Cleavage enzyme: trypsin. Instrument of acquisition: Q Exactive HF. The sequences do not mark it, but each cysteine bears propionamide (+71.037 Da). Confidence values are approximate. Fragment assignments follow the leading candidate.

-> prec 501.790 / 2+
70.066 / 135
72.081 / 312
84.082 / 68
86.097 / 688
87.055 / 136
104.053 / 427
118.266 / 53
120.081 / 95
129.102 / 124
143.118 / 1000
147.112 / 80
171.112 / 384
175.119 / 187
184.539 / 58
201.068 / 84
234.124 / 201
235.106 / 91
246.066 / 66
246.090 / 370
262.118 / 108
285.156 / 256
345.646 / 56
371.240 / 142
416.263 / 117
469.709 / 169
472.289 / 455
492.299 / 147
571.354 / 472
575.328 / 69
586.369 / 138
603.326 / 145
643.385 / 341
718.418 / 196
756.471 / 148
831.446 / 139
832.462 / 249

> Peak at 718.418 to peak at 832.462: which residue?
That is a gap of 114.044, so it matches asparagine (N) (residue mass 114.043).

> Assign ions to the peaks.
y1 = 175.119, y3 = 371.240, y4 = 472.289, y5 = 571.354, y6 = 718.418, y7 = 832.462, b2 = 171.112, b3 = 285.156, a2 = 143.118, internal NF-CO = 234.124, internal NF = 262.118, imm(P) = 70.066, imm(V) = 72.081, imm(L/I) = 86.097, imm(N) = 87.055, imm(F) = 120.081

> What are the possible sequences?
1. GINFVTPVR: 99%

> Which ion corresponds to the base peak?
Ion: a2. m/z: 143.118. Corresponds to the first 2 residues (GI), charge 1+, minus CO.

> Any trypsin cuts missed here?
There are none.